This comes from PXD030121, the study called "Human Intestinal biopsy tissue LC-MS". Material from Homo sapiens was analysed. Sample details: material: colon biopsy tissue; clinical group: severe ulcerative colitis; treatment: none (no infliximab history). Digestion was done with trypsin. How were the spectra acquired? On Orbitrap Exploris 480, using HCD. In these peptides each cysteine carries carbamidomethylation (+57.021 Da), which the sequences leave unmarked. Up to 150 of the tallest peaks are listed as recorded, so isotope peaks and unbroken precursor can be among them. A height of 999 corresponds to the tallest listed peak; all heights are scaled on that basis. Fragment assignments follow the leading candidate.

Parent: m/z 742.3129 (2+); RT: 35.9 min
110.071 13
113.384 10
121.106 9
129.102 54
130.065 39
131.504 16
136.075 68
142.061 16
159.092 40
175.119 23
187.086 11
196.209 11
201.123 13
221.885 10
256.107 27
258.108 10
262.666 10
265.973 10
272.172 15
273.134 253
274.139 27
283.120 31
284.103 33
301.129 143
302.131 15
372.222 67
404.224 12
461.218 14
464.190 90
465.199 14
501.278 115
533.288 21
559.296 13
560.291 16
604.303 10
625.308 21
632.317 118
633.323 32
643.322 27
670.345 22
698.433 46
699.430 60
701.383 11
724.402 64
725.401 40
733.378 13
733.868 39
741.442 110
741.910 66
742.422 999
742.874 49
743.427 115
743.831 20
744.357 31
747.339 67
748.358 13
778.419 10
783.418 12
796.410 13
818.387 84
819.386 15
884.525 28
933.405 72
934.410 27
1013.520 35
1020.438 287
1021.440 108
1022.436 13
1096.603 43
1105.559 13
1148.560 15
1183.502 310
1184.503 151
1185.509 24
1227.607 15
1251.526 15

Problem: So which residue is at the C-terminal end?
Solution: R = arginine.

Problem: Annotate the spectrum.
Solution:
Imm-Y: 136.075
Imm-W: 159.092
y1: 175.119
a2: 273.134
a2 isotope: 274.139
b2-H2O: 283.120
b2-NH3: 284.103
b2: 301.129
b2 isotope: 302.131
y4: 404.224
b3: 464.190
y5: 501.278
y6: 632.317
y6 isotope: 633.323
y7: 747.339
y8: 818.387
y8 isotope: 819.386
y9: 933.405
y9 isotope: 934.410
y10: 1020.438
y10 isotope: 1021.440
y10 2nd isotope: 1022.436
y11: 1183.502
y11 isotope: 1184.503
y11 2nd isotope: 1185.509

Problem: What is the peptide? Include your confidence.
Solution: NWYSDADMPASAR (firm)

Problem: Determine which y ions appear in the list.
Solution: y1, y4, y5, y6, y7, y8, y9, y10 and y11.